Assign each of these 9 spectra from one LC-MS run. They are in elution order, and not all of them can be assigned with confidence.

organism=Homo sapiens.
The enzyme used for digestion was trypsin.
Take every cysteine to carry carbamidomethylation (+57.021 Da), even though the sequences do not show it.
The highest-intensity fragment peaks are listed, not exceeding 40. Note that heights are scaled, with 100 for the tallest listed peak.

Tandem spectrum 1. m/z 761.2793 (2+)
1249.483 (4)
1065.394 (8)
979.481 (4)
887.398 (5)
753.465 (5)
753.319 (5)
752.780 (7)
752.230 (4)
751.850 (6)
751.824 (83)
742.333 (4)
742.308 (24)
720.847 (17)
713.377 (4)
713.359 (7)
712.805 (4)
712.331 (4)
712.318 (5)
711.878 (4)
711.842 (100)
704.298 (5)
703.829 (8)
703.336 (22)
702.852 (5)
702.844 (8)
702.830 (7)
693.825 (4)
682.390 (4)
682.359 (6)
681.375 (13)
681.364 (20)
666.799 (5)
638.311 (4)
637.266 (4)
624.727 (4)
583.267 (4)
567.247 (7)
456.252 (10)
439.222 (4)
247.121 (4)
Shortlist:
#1 TAT[Phospho]HTCDYAGCGK (prob. 20%)
#2 TATHT[Phospho]CDYAGCGK (prob. 20%)
#3 TATHTCDY[Phospho]AGCGK (prob. 15%)
#4 T[Phospho]ATHTCDYAGCGK (prob. 10%)
Marked peaks (best match): [(752.230, "b6"), (752.780, "precursor-NH3++")]

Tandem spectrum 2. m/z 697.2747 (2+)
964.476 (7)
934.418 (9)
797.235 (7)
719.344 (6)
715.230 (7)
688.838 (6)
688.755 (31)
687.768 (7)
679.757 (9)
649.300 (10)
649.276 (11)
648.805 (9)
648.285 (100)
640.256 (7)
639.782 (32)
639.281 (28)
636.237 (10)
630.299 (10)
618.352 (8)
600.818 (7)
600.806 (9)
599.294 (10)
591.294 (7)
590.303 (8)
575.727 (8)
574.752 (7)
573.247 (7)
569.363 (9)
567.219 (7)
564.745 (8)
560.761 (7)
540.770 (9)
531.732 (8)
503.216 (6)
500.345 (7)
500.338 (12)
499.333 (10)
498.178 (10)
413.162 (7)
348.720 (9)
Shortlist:
#1 NTEES[Phospho]SS[Phospho]PVRK (prob. 25%)
#2 NTEESS[Phospho]S[Phospho]PVRK (prob. 20%)
#3 NTEES[Phospho]S[Phospho]SPVRK (prob. 5%)
#4 NT[Phospho]EESSS[Phospho]PVRK (prob. 5%)
Marked peaks (best match): [(499.333, "y4"), (640.256, "y10++"), (648.285, "precursor-H3PO4++"), (649.300, "y5-NH3"), (688.755, "precursor-NH3++"), (797.235, "b7-H3PO4")]

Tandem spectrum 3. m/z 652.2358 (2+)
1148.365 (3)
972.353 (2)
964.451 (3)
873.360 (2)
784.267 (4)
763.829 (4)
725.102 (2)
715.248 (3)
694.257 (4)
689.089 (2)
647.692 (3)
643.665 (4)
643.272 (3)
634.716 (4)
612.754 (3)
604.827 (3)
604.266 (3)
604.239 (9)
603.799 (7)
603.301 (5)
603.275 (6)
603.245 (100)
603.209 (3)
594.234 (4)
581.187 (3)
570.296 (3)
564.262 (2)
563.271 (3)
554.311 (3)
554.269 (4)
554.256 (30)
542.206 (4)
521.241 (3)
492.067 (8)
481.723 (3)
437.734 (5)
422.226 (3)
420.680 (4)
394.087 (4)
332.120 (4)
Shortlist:
#1 RFS[Phospho]EDS[Phospho]STSK (prob. 85%)
Modified residues: phosphorylation on S3 and phosphorylation on S6 | Stretches of unproven order: R1-D5, S7-K10
Marked peaks: [(422.226, "y4"), (603.245, "precursor-H3PO4++"), (715.248, "b5"), (784.267, "b6-H3PO4"), (972.353, "b8-H3PO4")]

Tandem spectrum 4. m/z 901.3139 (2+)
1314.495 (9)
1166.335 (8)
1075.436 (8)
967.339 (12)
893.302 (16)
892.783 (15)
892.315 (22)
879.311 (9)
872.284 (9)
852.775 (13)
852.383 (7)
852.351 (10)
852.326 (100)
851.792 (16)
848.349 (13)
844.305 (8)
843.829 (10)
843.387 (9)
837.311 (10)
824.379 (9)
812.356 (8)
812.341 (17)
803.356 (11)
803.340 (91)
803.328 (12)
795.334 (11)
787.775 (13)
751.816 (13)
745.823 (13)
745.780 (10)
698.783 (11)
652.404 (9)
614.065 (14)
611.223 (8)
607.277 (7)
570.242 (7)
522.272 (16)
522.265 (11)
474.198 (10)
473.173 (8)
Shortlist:
#1 DYGHS[Phospho]SS[Phospho]RDDYPSR (prob. 10%)
#2 DYGHS[Phospho]S[Phospho]SRDDYPSR (prob. 10%)
#3 DYGHSS[Phospho]S[Phospho]RDDYPSR (prob. 5%)
#4 DY[Phospho]GHSSS[Phospho]RDDYPSR (prob. 5%)
Marked peaks (best match): [(473.173, "b4"), (522.265, "y4"), (852.326, "precursor-H3PO4++"), (892.315, "precursor-H2O++"), (1075.436, "y8")]

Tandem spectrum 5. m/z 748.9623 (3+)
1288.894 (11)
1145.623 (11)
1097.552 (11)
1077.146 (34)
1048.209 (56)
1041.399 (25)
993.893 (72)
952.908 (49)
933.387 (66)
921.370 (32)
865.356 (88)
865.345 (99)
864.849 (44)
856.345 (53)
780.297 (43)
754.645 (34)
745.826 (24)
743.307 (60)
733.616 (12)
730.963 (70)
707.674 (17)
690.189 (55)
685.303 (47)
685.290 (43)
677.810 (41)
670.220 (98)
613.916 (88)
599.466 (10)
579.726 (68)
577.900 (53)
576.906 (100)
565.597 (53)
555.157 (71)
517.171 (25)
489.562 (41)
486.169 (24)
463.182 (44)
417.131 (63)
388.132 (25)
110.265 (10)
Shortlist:
#1 EEEEPM[Oxidation]DTSSVTHTEHY[Phospho]K (prob. 60%)
Marked peaks: [(388.132, "b3"), (517.171, "b4"), (685.290, "y11++"), (856.345, "y14-NH3++"), (864.849, "y14++"), (865.356, "y14++ M+1"), (993.893, "y16++")]

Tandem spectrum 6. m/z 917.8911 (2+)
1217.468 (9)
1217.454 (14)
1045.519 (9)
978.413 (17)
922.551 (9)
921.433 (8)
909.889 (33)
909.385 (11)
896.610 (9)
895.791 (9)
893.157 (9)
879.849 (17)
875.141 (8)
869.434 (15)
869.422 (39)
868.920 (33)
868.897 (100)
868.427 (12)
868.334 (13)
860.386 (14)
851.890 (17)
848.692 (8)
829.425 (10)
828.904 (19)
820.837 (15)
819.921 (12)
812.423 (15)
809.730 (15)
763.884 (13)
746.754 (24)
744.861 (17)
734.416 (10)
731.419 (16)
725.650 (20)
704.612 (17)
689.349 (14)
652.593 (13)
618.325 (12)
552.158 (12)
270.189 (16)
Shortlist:
#1 LRS[Phospho]ADS[Phospho]ENALSVQER (prob. 55%)
Marked peaks: [(270.189, "b2"), (618.325, "y5"), (868.897, "precursor-H3PO4++"), (909.385, "precursor-NH3++"), (1045.519, "y9"), (1217.454, "b10")]

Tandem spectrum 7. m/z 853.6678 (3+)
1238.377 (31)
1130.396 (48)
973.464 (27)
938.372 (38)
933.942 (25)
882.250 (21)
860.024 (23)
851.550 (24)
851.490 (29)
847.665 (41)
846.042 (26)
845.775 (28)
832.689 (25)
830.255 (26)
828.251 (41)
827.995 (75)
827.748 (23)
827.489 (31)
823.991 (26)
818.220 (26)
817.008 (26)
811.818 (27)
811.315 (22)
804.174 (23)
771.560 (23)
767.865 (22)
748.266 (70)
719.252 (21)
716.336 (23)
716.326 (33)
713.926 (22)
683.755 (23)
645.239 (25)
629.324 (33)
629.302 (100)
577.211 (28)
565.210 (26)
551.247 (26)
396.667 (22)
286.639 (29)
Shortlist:
#1 [Gln->pyro-Glu]-QDHPSSM[Oxidation]GVY[Phospho]GQESGGFSGPGENR (prob. 80%)
#2 [Gln->pyro-Glu]-QDHPSSM[Oxidation]GVYGQES[Phospho]GGFSGPGENR (prob. 5%)
Marked peaks (best match): [(286.639, "y5++"), (629.302, "y6"), (683.755, "b12++"), (716.336, "y7"), (748.266, "b13++"), (811.315, "y15++"), (811.818, "y15++ M+1"), (847.665, "precursor-H2O+++"), (938.372, "b9")]

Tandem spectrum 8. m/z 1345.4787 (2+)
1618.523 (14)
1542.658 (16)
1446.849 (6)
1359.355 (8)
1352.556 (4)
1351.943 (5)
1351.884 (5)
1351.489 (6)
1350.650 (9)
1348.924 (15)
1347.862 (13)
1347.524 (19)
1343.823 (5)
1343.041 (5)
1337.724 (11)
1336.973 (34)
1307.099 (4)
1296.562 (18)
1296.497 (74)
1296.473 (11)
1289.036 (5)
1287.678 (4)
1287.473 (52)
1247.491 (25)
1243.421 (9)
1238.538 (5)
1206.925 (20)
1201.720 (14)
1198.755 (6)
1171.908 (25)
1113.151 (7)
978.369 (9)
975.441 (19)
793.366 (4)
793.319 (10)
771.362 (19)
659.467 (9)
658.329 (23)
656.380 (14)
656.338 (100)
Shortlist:
#1 NYAGEEEEEGS[Phospho]GSS[Phospho]EGFDPPATDR (prob. 20%)
#2 NYAGEEEEEGSGS[Phospho]S[Phospho]EGFDPPATDR (prob. 15%)
#3 NYAGEEEEEGS[Phospho]GS[Phospho]SEGFDPPATDR (prob. 10%)
#4 NY[Phospho]AGEEEEEGSGSS[Phospho]EGFDPPATDR (prob. 5%)
Marked peaks (best match): [(656.338, "y6"), (771.362, "y7"), (975.441, "y9"), (1206.925, "y22++"), (1296.497, "precursor-H3PO4++"), (1336.973, "precursor-NH3++")]

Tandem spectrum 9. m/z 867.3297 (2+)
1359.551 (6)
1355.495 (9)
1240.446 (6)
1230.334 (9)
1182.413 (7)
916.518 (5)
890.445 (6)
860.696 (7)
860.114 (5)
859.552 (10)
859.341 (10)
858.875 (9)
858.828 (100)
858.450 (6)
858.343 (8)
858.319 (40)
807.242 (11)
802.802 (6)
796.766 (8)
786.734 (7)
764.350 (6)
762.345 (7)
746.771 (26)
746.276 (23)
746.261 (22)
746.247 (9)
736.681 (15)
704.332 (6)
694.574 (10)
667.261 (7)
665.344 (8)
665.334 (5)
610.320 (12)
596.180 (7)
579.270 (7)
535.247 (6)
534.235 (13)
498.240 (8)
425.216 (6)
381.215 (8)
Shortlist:
#1 EIHDGLDFY[Phospho]Y[Phospho]SSK (prob. 50%)
#2 EIHDGLDFYY[Phospho]SS[Phospho]K (prob. 10%)
#3 EIHDGLDFY[Phospho]YSS[Phospho]K (prob. 10%)
#4 EIHDGLDFYY[Phospho]S[Phospho]SK (prob. 10%)
Marked peaks (best match): [(534.235, "b5-H2O"), (665.334, "b6"), (746.261, "y11++"), (762.345, "b7-H2O"), (802.802, "y12++"), (807.242, "y5"), (858.319, "precursor-H2O++"), (858.828, "precursor-NH3++"), (1182.413, "y8")]